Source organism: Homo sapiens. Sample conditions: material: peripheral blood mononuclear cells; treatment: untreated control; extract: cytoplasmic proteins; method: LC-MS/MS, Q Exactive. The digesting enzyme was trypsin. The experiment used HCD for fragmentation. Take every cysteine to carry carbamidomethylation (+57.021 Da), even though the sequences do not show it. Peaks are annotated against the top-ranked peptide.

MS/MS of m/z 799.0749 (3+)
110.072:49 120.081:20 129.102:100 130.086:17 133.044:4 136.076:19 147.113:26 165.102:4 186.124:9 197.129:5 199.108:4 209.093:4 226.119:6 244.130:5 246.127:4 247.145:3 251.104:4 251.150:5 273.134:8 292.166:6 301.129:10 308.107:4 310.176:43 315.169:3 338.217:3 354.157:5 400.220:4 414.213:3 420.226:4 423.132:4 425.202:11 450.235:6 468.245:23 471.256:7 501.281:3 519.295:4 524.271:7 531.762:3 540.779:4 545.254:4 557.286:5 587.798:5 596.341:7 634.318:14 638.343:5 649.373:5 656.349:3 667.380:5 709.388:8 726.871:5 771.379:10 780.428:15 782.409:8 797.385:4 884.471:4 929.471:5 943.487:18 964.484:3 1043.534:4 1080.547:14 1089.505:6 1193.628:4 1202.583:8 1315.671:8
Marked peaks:
m/z 147.113: y1
m/z 310.176: y2
m/z 425.202: y3
m/z 524.271: y4
m/z 709.388: y6
m/z 780.428: y7
m/z 943.487: y8
m/z 1080.547: y9
m/z 540.779: y9²⁺
m/z 1193.628: y10
m/z 964.484: y16²⁺
m/z 468.245: b4
m/z 596.341: b5
m/z 667.380: b6
m/z 782.409: b7
m/z 929.471: b8
m/z 1089.505: b9
m/z 545.254: b9²⁺
m/z 1202.583: b10
m/z 1315.671: b11
m/z 726.871: b12²⁺
m/z 1043.534: b18²⁺
m/z 129.102: y1-H2O
m/z 130.086: y1-NH3
m/z 292.166: y2-H2O
m/z 450.235: b4-H2O
m/z 649.373: b6-H2O
m/z 197.129: a2
m/z 186.124: internal GK
m/z 244.130: internal KD
m/z 251.150: internal IH
m/z 273.134: internal HY-CO
m/z 301.129: internal HY
m/z 308.107: internal FC
m/z 315.169: internal DKA
m/z 400.220: internal GKVD
m/z 414.213: internal IHY
m/z 420.226: internal YAGK
m/z 423.132: internal DFC
m/z 110.072: immonium H
m/z 120.081: immonium F
m/z 133.044: immonium C(cam)
m/z 136.076: immonium Y
Best match: [-17.0265]-QLKDKADFCIIHYAGKVDYK
ID confidence: 99%
Other contenders: none found
Modified residues: cyclisation to pyroglutamate on the N-terminus
Elemental formula: C110H167N27O31S
Theoretical neutral mass: 2394.2042 Da
Bonds covered: 15 of 19
Measured neutral mass: 2394.203 Da